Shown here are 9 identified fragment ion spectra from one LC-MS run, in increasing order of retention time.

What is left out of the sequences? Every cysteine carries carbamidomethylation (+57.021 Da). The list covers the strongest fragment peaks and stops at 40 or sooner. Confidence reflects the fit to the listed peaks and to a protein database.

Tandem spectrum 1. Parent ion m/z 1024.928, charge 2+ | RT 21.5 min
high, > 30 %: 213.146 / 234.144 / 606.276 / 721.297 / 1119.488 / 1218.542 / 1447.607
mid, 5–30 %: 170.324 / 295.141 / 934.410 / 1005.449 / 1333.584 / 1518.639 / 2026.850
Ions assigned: 234.144 = y2; 606.276 = y6; 721.297 = y7; 934.410 = y9; 1005.449 = y10; 1119.488 = y11; 1218.542 = y12; 1333.584 = y13; 1447.607 = y14; 1518.639 = y15
Likeliest peptide: ECPGSANDVNANVDGAEDSK
Conf.: 99%

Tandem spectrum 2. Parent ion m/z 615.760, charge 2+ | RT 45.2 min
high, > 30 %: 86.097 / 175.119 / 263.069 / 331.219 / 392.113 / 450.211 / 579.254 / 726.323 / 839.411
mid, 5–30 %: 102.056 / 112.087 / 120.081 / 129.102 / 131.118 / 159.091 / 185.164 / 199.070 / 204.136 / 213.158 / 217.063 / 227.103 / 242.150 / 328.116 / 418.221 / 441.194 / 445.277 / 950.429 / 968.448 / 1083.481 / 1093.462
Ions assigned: 175.119 = y1; 450.211 = y4; 579.254 = y5; 726.323 = y6; 839.411 = y7; 968.448 = y8; 1083.481 = y9; 263.069 = b2; 392.113 = b3; 950.429 = y8-H2O; 199.070 = b2-CH4SO; 328.116 = b3-CH4SO; 441.194 = b4-CH4SO; 86.097 = Imm-L/I; 102.056 = Imm-E; 112.087 = Imm-R-NH3; 120.081 = Imm-F
Likeliest peptide: M[Oxidation]DEIFEGSMR
Conf.: 99%

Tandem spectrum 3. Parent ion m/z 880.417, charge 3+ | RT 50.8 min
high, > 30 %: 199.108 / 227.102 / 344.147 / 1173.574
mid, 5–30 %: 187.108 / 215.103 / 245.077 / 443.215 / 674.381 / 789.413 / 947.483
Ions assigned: 674.381 = y6; 789.413 = y7; 947.483 = y9; 1173.574 = y11; 215.103 = b2; 344.147 = b3; 443.215 = b4; 187.108 = a2; 199.108 = int PE-CO; 227.102 = int PE; 245.077 = int DE
Likeliest peptide: VDEVSSNEQTTYLPESADATQVQK
Conf.: 90%

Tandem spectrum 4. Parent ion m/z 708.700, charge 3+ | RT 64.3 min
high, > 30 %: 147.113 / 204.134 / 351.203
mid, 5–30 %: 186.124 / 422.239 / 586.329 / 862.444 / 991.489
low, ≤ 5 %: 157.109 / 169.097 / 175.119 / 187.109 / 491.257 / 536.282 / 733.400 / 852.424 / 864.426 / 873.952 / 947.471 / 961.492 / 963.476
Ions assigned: 147.113 = y1; 204.134 = y2; 351.203 = y3; 422.239 = y4; 536.282 = y5; 864.426 = y8; 586.329 = b6; 733.400 = b7; 862.444 = b8; 991.489 = b9; 186.124 = y2-H2O; 187.109 = y2-NH3
Likeliest peptide: RSALSAFEELRAEQNAFGK
Conf.: 99%

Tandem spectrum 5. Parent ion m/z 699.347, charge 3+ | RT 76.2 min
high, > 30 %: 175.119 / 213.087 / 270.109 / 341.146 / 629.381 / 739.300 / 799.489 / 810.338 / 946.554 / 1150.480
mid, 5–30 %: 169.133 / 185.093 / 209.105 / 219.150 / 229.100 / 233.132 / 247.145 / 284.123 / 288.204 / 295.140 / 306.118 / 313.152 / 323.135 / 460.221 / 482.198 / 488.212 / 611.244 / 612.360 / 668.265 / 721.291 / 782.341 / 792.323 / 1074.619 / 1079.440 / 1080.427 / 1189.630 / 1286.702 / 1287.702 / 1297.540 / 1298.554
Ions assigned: 175.119 = y1; 288.204 = y2; 629.381 = y5; 799.489 = y7; 946.554 = y8; 1074.619 = y10; 1189.630 = y11; 1286.702 = y12; 209.105 = b2; 482.198 = b5; 611.244 = b6; 668.265 = b7; 739.300 = b8; 810.338 = b9; 1079.440 = b12; 1150.480 = b13; 1297.540 = b14; 612.360 = y5-NH3; 306.118 = b3-H2O; 721.291 = b8-H2O; 792.323 = b9-H2O; 782.341 = a9; 185.093 = int PD-CO; 213.087 = int PD; 219.150 = int FV-CO; 229.100 = int PM; 247.145 = int FV; 270.109 = int PDG; 284.123 = int APD; 341.146 = int APDG; 488.212 = int PDGAF; 1287.702 = y12+i
Likeliest peptide: HADGTEGAAPDGAFVAPMLLR
Conf.: 99%

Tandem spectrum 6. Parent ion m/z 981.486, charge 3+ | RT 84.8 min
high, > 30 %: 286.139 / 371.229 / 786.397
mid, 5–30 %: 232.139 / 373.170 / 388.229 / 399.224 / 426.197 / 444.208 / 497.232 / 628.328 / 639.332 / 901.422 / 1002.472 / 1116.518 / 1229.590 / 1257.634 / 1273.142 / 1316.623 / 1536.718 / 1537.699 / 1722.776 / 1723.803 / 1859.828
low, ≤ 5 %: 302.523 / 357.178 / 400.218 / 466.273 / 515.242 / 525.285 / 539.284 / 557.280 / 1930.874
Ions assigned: 232.139 = y2; 388.229 = y4; 525.285 = y5; 639.332 = y7; 786.397 = y8; 901.422 = y9; 1002.472 = y10; 1116.518 = y11; 1229.590 = y12; 1316.623 = y13; 1536.718 = y15; 1722.776 = y17; 1859.828 = y18; 1930.874 = y19; 286.139 = b3; 399.224 = b4; 628.328 = b7; 539.284 = b6-H2O; 371.229 = a4; 373.170 = int GDIS; 444.208 = int INTD
Likeliest peptide: IGDISAAVATIAHGEGYSINTDFGGHGVGR
Conf.: 99%

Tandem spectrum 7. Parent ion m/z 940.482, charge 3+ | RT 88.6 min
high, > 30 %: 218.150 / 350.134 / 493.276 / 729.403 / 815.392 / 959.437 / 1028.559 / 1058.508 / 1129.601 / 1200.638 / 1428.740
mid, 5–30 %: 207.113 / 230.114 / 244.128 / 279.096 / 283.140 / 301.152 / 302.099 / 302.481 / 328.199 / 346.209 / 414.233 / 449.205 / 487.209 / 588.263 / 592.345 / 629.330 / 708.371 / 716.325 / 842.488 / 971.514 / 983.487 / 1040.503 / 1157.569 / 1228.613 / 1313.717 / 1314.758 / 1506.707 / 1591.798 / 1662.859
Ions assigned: 218.150 = y2; 346.209 = y3; 493.276 = y4; 592.345 = y5; 729.403 = y6; 842.488 = y7; 971.514 = y8; 1028.559 = y9; 1129.601 = y10; 1200.638 = y11; 1313.717 = y12; 1428.740 = y13; 1591.798 = y14; 1662.859 = y15; 302.099 = b3; 487.209 = b5; 588.263 = b6; 716.325 = b7; 815.392 = b8; 959.437 = b10; 1058.508 = b11; 1157.569 = b12; 1228.613 = b13; 1506.707 = b15; 328.199 = y3-H2O; 1040.503 = b11-H2O; 230.114 = int TQ; 244.128 = int VSG; 279.096 = int YD; 301.152 = int DGK; 350.134 = int AYD; 449.205 = int VAYD
Likeliest peptide: DADGKTQVSGVVAYDLATGELHVFQAK
Conf.: 99%

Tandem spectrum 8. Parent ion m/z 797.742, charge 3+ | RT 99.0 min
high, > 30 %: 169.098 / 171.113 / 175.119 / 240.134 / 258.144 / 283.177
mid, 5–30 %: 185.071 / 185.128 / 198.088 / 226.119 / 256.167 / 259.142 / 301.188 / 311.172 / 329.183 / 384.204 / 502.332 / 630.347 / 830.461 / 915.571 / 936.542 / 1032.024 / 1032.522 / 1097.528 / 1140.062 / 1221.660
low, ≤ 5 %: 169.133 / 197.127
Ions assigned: 175.119 = y1; 502.332 = y4; 936.542 = y7; 1221.660 = y9; 1032.024 = y17^2; 171.113 = b2; 258.144 = b3; 329.183 = b4; 259.142 = y2-NH3; 240.134 = b3-H2O; 311.172 = b4-H2O; 301.188 = a4; 169.098 = int AP; 226.119 = int PAG; 1032.522 = y17^2+i
Likeliest peptide: IGSAPAGWSVEDREFTWLLTR
Conf.: 90%

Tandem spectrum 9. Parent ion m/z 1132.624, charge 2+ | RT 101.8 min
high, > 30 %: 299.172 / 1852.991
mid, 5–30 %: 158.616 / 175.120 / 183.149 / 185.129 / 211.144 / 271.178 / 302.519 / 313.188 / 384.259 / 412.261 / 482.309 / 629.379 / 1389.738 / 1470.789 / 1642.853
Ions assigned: 175.120 = y1; 482.309 = y4; 629.379 = y5; 1642.853 = y14; 1852.991 = y16; 185.129 = b2; 313.188 = b4; 412.261 = b5; 384.259 = a5; 183.149 = int PI-CO; 211.144 = int PI; 299.172 = int AAGV
Likeliest peptide: IAAGVPITADQQVEEIFPLPR
Conf.: 90%

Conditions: The sample was taken from Microbacterium sp. Conditions of this sample: strain: HG3. The sample was digested using trypsin. Acquisition was done on Q Exactive HF.